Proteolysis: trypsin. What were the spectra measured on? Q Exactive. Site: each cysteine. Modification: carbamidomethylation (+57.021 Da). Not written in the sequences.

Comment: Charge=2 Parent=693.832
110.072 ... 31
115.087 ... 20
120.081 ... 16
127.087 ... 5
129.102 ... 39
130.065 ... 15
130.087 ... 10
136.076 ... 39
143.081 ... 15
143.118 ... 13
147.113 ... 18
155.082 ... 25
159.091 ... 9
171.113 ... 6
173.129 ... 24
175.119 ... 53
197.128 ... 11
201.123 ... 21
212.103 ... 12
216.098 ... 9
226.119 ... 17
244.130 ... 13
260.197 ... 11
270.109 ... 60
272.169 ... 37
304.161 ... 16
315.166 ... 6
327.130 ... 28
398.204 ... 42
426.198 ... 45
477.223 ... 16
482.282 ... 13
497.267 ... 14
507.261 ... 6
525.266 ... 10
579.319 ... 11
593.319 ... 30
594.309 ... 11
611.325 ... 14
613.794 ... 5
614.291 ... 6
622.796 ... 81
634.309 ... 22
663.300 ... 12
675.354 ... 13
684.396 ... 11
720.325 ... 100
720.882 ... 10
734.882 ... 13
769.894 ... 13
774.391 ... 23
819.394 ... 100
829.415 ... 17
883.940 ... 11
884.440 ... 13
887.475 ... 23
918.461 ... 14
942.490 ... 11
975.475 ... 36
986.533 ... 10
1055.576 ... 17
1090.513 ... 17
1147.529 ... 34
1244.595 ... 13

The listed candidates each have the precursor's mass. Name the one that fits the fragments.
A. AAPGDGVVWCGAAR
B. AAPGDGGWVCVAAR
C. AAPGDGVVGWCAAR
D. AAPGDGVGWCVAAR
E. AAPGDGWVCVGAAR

The answer is C. b and y ions matched in the spectrum: 10 for A, 9 for B, 12 for C, 9 for D and 8 for E.

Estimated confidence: 99%
Matched peaks: 175.119 = y1, 477.223 = y4, 663.300 = y5, 720.325 = y6, 819.394 = y7, 918.461 = y8, 975.475 = y9, 1090.513 = y10, 1147.529 = y11, 1244.595 = y12, 622.796 = y12^2+, 143.081 = b2, 613.794 = y12-18^2+, 115.087 = a2, 226.119 = internal-APG, 270.109 = internal-PGD, 327.130 = internal-PGDG, 426.198 = internal-PGDGV, 525.266 = internal-PGDGVV, 159.091 = imm W, 614.291 = y12-18^2+ isotope